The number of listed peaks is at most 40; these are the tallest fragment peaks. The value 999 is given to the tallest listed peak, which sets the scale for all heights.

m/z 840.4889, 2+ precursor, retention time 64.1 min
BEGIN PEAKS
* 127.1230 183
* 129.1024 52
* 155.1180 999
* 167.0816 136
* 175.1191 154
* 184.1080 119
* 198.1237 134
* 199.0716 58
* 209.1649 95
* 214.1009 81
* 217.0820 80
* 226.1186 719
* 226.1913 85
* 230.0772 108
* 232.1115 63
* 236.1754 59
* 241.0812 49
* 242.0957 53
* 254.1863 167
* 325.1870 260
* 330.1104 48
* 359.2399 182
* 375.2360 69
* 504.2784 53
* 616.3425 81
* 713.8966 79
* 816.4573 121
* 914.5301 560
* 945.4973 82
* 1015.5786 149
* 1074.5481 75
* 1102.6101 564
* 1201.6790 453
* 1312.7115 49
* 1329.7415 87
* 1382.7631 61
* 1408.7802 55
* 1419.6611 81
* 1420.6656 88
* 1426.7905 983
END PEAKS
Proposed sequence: (+26)-KVPQVSTPTLVEISR
Confidence: highly likely, 85%
Mass error: +0.9 ppm
Bonds covered: 10 of 14
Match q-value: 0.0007
Measured neutral mass: 1678.963 Da
Annotated peaks:
127.1230	a1
155.1180	b1
175.1191	y1
198.1237	internal PQ-CO
226.1186	internal PQ
226.1913	a2
236.1754	b2-H2O
254.1863	b2
325.1870	internal VPQ
375.2360	y3
504.2784	y4
713.8966	y13(2+)
914.5301	y8
1015.5786	y9
1102.6101	y10
1201.6790	y11
1312.7115	y12-NH3
1329.7415	y12
1408.7802	y13-H2O
1426.7905	y13

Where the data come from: Digest: trypsin. Instrument = Q Exactive.